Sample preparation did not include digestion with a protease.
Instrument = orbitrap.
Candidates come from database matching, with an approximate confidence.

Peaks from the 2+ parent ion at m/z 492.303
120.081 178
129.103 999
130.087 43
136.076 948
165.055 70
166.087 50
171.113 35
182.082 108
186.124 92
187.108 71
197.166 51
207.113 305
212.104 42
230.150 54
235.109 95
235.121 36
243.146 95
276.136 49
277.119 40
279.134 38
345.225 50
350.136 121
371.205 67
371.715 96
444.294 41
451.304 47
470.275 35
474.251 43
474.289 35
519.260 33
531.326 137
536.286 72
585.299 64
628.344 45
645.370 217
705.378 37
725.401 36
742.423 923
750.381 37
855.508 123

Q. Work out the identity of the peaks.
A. 345.225 -> y3, 444.294 -> y4, 531.326 -> y5, 645.370 -> y6, 742.423 -> y7, 371.715 -> y7²⁺, 855.508 -> y8, 628.344 -> y6-NH3, 725.401 -> y7-NH3

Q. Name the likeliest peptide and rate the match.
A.
1. KLPNSVLGR, very strong

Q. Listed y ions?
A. y3, y4, y5, y6, y7 and y8.

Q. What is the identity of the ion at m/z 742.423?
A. The ion observed at m/z 742.423 is y7. It represents the last 7 residues (PNSVLGR), charge 1+.